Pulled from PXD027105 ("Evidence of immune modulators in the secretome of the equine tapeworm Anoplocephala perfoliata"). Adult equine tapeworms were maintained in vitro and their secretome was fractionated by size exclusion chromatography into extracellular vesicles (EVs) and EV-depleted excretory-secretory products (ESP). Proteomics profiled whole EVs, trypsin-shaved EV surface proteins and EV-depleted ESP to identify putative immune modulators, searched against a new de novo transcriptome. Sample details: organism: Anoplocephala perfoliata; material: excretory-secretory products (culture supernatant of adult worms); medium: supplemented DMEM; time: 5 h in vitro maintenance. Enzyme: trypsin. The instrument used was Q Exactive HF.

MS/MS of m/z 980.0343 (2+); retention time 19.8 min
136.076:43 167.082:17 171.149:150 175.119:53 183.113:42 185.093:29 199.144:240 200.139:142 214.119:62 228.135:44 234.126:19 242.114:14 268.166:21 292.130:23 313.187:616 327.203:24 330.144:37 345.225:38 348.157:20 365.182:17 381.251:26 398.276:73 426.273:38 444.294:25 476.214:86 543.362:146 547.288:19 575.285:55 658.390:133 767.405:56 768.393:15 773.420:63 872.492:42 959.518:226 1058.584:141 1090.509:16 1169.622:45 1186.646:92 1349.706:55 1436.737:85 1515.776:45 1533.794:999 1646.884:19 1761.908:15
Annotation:
175.119 y1 +R
345.225 y3 +AV
444.294 y4 +V
543.362 y5 +V
658.390 y6 +D
872.492 y8 +VD
959.518 y9 +S
1058.584 y10 +V
1349.706 y12 +YQ
1436.737 y13 +S
1533.794 y14 +P
767.405 y14++
1646.884 y15 +I
199.144 b2 +VV
313.187 b3 +N
426.273 b4 +I
773.420 b7 +PSY
1186.646 b11
1515.776 b14 +DDV
1169.622 b11-NH3
171.149 a2
398.276 a4
167.082 internal PS-H2O
185.093 internal PS
200.139 internal NI-CO
214.119 internal VN
228.135 internal NI
292.130 internal YQ
327.203 internal VNI
330.144 internal PSY-H2O
348.157 internal PSY
476.214 internal PSYQ
575.285 internal PSYQV
136.076 imm(Y)
Leading candidate: VVNIPSYQVSVDDVVAVR, confident
Modified residues: none
Error: +3.4 ppm
Explained intensity: 95%
Bond coverage: 15 of 17
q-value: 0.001
Order not shown by the fragments: A16-V17